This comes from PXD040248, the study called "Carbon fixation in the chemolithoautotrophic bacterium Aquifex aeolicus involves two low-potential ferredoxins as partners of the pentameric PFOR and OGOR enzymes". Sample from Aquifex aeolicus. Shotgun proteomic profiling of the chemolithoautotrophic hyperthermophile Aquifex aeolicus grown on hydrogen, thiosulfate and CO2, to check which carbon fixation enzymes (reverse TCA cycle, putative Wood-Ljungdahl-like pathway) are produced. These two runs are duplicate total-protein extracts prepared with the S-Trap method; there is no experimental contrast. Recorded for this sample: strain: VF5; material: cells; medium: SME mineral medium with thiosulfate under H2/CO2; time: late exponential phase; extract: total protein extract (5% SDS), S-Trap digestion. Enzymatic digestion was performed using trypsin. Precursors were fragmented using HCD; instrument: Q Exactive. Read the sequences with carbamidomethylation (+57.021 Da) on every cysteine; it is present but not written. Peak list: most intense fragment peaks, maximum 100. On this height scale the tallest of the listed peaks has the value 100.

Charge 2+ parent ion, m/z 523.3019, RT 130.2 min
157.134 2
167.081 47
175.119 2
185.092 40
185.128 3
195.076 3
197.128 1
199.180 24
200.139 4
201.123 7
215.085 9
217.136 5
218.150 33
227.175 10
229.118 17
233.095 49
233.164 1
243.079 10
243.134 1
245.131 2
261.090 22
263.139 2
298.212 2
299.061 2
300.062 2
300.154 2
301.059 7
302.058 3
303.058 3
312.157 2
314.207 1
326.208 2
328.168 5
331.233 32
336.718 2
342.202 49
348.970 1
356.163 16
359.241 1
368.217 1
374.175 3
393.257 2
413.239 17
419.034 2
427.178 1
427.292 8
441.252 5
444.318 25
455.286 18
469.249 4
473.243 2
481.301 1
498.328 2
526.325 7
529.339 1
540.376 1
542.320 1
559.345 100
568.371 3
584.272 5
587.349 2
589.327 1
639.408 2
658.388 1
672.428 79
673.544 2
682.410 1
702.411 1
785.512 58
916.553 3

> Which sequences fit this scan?
EMLIDILAK - confident

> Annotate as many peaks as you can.
218.150 is y2, 331.233 is y3, 444.318 is y4, 559.345 is y5, 672.428 is y6, 336.718 is y6++, 785.512 is y7, 393.257 is y7++, 916.553 is y8, 261.090 is b2, 374.175 is b3, 200.139 is y2-H2O, 201.123 is y2-NH3, 314.207 is y3-NH3, 427.292 is y4-NH3, 542.320 is y5-NH3, 243.079 is b2-H2O, 356.163 is b3-H2O, 469.249 is b4-H2O, 584.272 is b5-H2O, 233.095 is a2, 157.134 is int LA-CO, 185.128 is int LA, 199.180 is int LI-CO, 217.136 is int ML-CO, 227.175 is int LI, 229.118 is int ID, 245.131 is int ML, 298.212 is int ILA, 342.202 is int LID, 413.239 is int DILA, 455.286 is int LIDI, 473.243 is int MLID

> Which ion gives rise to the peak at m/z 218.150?
m/z 218.150 represents y2, namely the last 2 residues (AK), charge 1+.